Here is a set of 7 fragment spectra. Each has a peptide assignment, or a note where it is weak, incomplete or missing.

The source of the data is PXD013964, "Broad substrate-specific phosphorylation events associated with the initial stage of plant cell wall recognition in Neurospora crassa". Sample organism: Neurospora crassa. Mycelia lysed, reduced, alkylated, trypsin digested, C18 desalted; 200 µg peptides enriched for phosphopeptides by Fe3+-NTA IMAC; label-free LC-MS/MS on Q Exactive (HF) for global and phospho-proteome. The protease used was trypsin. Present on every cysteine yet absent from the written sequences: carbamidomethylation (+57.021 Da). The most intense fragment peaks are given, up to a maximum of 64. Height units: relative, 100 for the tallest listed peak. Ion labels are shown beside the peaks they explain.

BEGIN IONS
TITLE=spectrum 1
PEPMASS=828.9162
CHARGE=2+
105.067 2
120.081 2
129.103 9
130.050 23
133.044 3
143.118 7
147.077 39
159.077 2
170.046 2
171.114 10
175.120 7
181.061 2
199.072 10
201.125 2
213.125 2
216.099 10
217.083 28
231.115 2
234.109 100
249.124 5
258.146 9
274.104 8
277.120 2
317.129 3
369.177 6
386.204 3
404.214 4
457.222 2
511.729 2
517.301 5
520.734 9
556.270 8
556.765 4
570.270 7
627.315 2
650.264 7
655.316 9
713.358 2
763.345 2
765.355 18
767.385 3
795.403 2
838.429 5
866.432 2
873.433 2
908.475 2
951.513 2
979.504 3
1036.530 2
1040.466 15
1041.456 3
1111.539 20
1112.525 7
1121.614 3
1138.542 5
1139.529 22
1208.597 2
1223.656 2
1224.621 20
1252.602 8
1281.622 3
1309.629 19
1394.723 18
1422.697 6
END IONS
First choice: no reliable match

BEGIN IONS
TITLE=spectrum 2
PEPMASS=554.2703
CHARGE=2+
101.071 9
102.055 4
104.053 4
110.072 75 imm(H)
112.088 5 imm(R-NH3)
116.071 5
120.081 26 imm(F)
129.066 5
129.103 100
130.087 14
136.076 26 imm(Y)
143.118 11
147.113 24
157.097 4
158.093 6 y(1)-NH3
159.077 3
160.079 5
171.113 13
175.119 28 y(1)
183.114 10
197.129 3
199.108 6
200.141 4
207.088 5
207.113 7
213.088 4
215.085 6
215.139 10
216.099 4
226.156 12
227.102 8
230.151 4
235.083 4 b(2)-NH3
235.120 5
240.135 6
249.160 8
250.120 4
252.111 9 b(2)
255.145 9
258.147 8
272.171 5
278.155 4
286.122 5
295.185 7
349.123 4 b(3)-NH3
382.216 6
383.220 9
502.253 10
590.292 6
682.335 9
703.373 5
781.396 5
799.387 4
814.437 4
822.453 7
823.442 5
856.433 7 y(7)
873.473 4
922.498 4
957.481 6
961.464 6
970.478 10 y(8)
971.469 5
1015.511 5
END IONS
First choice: HNNYASFVR 50%

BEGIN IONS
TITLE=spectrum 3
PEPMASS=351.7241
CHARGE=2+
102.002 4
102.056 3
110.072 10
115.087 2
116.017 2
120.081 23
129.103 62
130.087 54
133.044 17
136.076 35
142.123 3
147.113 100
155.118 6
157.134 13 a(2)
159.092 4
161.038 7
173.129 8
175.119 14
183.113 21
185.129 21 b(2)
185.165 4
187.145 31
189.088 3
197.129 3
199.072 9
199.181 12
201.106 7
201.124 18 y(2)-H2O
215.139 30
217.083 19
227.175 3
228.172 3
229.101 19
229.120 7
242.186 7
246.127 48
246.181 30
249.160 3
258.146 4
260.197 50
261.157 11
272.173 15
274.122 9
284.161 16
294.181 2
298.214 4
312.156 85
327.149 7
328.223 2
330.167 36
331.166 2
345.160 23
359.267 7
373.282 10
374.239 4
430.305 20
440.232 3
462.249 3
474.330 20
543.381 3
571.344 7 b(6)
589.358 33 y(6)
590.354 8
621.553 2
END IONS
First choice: LAVLSSL 20% / IAVLSSL 20%

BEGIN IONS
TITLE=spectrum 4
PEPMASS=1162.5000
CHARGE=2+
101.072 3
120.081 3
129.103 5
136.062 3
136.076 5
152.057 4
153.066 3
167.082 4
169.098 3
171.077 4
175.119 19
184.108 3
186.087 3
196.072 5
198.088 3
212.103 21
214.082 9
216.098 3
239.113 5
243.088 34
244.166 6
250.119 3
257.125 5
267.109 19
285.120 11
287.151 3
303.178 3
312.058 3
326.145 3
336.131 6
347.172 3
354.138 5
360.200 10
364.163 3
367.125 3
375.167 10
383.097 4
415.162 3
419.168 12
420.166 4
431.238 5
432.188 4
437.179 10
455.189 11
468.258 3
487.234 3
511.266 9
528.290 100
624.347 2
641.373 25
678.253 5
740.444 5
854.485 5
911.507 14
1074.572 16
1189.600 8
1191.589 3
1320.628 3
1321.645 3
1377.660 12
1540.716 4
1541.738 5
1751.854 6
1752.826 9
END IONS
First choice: no peptide assigned

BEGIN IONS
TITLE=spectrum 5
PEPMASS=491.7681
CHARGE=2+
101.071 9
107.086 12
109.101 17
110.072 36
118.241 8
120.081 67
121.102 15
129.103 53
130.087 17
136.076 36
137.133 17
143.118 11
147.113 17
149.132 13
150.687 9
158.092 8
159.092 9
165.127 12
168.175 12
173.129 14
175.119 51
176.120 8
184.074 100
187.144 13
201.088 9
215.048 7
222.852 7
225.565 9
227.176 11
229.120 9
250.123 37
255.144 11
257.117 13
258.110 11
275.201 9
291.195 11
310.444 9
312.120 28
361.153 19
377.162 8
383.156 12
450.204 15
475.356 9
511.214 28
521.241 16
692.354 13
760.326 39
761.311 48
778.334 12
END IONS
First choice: unknown

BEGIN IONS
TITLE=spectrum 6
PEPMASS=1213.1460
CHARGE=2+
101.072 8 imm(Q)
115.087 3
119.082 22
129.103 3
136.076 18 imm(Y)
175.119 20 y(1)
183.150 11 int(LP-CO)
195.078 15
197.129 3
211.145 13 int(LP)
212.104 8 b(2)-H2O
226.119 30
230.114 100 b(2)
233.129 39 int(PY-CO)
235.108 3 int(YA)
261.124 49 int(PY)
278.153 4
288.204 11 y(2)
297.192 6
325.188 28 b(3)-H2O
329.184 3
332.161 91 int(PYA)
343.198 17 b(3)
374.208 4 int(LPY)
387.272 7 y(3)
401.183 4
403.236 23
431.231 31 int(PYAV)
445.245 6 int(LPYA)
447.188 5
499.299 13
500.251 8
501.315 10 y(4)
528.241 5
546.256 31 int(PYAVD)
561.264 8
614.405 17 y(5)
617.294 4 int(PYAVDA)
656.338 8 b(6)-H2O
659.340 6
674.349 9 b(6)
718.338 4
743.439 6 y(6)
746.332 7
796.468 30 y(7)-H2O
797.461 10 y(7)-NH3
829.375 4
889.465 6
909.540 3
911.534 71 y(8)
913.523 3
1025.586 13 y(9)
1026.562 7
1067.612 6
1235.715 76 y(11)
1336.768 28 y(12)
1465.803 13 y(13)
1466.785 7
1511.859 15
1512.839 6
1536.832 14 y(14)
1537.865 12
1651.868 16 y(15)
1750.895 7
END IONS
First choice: TQLPYAVDAETPLNPAELNVLR at M+1 90%
Chemical formula: C108H174N28O35
Intensity explained: 77%

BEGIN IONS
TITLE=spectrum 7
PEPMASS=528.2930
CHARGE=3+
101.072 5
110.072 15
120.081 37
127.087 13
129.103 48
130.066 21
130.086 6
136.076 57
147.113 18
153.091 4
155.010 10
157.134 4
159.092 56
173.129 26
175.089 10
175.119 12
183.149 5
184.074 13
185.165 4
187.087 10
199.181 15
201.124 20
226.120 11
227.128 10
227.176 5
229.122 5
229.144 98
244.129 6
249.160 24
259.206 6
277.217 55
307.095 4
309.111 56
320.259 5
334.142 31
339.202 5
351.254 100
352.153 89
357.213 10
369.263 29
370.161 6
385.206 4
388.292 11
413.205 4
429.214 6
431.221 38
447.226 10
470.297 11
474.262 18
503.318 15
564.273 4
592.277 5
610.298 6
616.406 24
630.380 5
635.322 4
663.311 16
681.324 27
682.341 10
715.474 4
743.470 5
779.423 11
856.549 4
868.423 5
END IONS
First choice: no peptide assigned